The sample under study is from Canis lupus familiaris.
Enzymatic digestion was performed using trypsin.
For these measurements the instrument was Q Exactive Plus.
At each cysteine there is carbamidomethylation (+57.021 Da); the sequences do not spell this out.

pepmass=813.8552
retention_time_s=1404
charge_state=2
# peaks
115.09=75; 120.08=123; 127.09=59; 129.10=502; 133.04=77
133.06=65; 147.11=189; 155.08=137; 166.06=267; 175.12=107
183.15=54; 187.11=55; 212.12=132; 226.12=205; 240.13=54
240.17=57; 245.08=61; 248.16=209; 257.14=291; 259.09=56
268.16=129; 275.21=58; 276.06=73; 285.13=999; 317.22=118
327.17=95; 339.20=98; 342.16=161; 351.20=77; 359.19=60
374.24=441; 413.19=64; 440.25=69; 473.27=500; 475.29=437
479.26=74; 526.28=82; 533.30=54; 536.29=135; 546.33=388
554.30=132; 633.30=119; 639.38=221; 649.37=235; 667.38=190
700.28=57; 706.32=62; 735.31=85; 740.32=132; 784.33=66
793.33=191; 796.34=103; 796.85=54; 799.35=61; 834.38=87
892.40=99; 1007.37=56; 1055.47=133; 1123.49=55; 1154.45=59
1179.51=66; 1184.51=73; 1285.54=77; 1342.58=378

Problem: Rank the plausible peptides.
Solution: FHGTEYVCCPQTK
Chance of being right: 99%

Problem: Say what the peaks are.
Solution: y1 at 147.11; y2 at 248.16; y4 at 473.27; y5 at 633.30; y6 at 793.33; y7 at 892.40; y8 at 1055.47; y9 at 1184.51; y10 at 1285.54; y11 at 1342.58; y12^2 at 740.32; b2 at 285.13; b3 at 342.16; b6 at 735.31; b7 at 834.38; b9 at 1154.45; y1-H2O at 129.10; y3-NH3 at 359.19; a2 at 257.14; internal PQ at 226.12; internal PQT at 327.17; imm. F at 120.08; imm. C(cam) at 133.04